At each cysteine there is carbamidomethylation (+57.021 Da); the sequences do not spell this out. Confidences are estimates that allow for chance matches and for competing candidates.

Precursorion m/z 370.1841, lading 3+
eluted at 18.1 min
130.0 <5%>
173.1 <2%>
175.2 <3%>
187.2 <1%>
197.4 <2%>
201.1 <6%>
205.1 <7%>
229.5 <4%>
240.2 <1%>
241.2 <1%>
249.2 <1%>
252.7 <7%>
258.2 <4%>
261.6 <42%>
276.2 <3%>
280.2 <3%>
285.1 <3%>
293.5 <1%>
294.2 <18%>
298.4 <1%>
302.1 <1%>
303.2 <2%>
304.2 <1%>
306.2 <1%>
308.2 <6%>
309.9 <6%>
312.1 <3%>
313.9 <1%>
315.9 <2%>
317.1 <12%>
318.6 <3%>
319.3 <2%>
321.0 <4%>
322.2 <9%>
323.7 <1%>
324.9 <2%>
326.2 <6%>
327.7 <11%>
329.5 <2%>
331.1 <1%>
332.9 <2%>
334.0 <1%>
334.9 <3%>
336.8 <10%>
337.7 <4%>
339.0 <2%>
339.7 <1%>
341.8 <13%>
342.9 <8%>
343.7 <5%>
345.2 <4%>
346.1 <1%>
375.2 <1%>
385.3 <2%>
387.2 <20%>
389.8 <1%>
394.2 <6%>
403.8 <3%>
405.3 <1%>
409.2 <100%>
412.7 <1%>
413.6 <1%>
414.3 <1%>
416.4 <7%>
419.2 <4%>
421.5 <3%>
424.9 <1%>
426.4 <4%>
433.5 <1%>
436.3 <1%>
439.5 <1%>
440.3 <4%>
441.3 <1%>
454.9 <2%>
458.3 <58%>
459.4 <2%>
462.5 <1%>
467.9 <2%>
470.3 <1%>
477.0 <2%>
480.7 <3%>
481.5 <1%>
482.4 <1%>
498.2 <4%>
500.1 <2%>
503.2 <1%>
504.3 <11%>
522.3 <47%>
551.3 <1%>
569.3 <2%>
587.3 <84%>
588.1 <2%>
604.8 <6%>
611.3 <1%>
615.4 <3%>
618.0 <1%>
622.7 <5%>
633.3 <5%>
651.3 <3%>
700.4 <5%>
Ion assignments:
mz,ion
175.2,y1+
322.2,y2+
409.2,y3+
522.3,y4+
261.6,y4++
651.3,y5+
326.2,y5++
258.2,b2+
387.2,b3+
458.3,b4+
587.3,b5+
294.2,b5++
700.4,b6+
394.2,b7++
504.3,y4-H2O+
317.1,y5-H2O++
341.8,b6-H2O++
459.4,b4+ iso1
Leading candidate: RTEAELSM(+15.99)R (0.99)
PTMs: oxidation on M8 | Molecular formula: C43H77N15O17S | Calculated mass: 1107.5343 Da | Error: -3.4 ppm | Matched intensity: 66% | Cleavages seen: 7 of 8 | Measured neutral mass: 1107.530 Da | Order taken from the database: R1-T2

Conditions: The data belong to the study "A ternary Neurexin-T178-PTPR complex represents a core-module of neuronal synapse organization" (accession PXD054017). Organisms in this study: Mus musculus and Rattus norvegicus. Sample details: material: brain membrane fraction; treatment: affinity purification with anti-NRX1A; method: Orbitrap Elite, CID top10. Protease: trypsin. Frag. method: CID. Fragments were measured at unit resolution, so match them within 0.5 m/z.